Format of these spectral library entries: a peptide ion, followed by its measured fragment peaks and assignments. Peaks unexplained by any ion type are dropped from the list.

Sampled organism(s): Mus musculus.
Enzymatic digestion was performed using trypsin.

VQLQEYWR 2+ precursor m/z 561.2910
101.071	6	imm Q
136.076	18	imm Y
159.091	8	imm W
175.119	22	y1
200.139	7	a2
211.107	17	b2-NH3
228.134	51	b2
242.149	6	int. QL
341.217	6	b3
344.171	5	y2-NH3
361.198	9	y2
371.191	5	int. LQE
502.750	13	y7-H2O(2+)
524.262	17	y3
653.303	21	y4
764.340	8	y5-NH3
781.360	42	y5
894.446	100	y6
1005.481	17	y7-NH3
1022.497	8	y7
Confidence in the match: confident, 99%

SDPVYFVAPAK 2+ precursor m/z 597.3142
120.081	81	imm F
129.102	91	y1-H2O
130.087	25	y1-NH3
136.076	44	imm Y
147.113	42	y1
315.202	89	y3
386.240	36	y4
485.308	25	y5
632.375	34	y6
795.441	100	y7
894.509	28	y8
Confidence in the match: confident, 99%